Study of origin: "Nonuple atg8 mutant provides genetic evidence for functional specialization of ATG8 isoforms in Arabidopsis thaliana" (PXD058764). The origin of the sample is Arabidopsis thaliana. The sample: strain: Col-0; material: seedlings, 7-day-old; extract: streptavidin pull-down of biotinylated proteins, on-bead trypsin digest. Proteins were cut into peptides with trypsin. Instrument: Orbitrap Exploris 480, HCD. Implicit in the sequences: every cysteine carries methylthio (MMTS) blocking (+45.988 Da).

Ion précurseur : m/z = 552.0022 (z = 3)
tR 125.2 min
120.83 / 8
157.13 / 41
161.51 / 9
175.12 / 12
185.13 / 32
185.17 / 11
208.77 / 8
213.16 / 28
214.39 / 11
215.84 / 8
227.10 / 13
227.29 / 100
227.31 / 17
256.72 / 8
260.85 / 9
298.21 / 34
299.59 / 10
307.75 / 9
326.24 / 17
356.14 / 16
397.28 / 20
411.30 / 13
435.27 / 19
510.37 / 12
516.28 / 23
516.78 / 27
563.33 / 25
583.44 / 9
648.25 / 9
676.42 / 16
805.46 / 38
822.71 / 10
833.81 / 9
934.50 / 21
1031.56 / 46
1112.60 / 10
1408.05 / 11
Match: ALLVLIPEELQFIR
ID confidence: 99%
Modifications: none | Intensity explained: 63% | Bonds covered: 11 of 13 | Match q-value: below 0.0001 | Measured neutral mass: 1652.985 Da | Residues the ladder does not order: A1-L2, F12-I13
Fragment ions: y1 175.12, y3 435.27, y4 563.33, y5 676.42, y6 805.46, y7 934.50, y8 1031.56, y8 2+ 516.28, b2 185.13, b3 298.21, b4 397.28, b5 510.37, a2 157.13, LV-CO internal 185.17, LV internal 213.16, PE internal 227.10, LLV internal 326.24, PEE internal 356.14, y8 2+ isotope 516.78